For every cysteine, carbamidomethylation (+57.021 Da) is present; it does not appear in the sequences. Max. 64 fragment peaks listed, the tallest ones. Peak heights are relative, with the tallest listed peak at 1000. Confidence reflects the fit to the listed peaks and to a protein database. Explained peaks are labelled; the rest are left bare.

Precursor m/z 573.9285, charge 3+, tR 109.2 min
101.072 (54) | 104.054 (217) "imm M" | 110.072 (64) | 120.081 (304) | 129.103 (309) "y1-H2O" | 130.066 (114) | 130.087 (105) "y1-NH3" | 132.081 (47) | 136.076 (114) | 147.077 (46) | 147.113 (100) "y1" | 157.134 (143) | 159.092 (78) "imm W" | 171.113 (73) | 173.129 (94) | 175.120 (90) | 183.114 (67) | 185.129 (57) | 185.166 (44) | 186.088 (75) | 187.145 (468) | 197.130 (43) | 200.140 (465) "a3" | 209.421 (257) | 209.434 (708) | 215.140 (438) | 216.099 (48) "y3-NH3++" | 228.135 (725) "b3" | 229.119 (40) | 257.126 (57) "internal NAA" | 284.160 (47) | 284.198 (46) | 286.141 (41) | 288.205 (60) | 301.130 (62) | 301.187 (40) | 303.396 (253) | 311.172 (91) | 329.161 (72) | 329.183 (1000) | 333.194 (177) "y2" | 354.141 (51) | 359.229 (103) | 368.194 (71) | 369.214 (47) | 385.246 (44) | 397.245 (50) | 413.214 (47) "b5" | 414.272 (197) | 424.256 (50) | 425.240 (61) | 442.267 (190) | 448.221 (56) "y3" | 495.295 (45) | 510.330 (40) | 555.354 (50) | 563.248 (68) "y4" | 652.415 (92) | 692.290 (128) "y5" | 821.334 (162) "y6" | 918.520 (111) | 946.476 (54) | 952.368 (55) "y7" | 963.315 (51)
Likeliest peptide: GGINAALGNMEEDDWK, probability 99%
Modified residues: none
Chemical formula: C72H110N20O27S
Error: +3.9 ppm
Explained intensity: 31%
Backbone bonds with an ion: 9 of 15
Source protein: Succinate dehydrogenase [ubiquinone] flavoprotein subunit, mitochondrial (SdhA, Q94523)
Protein positions: 102-117
Taxon: Drosophila melanogaster
Observed mass: 1718.764 Da
Specificity: one end was not made by the enzyme
Order not fixed by the main ion series: G1-I3, N4-A5, A6-N9

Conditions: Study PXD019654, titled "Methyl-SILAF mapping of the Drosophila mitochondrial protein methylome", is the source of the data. Biological source: Drosophila melanogaster. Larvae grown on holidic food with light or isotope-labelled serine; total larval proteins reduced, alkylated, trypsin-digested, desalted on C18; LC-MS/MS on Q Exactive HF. Digestion protease: trypsin. Acquired with HCD fragmentation.